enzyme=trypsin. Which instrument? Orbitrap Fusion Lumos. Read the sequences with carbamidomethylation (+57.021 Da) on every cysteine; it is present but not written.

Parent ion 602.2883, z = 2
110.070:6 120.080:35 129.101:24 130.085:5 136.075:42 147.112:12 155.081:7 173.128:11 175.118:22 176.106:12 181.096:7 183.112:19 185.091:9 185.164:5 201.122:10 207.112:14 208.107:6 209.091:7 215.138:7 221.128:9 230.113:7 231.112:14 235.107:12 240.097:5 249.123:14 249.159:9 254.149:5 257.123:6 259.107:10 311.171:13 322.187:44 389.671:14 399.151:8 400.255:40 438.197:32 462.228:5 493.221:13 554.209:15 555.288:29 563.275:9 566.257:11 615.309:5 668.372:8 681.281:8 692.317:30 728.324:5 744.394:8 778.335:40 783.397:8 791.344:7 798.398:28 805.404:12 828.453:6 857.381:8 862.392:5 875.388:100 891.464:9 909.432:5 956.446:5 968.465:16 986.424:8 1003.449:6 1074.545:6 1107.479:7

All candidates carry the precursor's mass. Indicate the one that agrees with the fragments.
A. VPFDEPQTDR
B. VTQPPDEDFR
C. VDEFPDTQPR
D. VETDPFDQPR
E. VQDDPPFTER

B. In terms of matched b and y ions, the counts are 1 for A, 10 for B, 1 for C, 1 for D and 1 for E.

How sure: high
What each peak is: 120.08: Imm-F; 173.13: a2; 175.12: y1; 183.11: b2-H2O; 201.12: b2; 230.11: TQ internal; 311.17: b3-H2O; 322.19: y2; 389.67: y6++; 438.20: y7++; 493.22: y8-H2O++; 554.21: PPDED internal; 566.26: y4; 681.28: y5; 778.34: y6; 857.38: y7-H2O; 875.39: y7; 986.42: y8-NH3; 1003.45: y8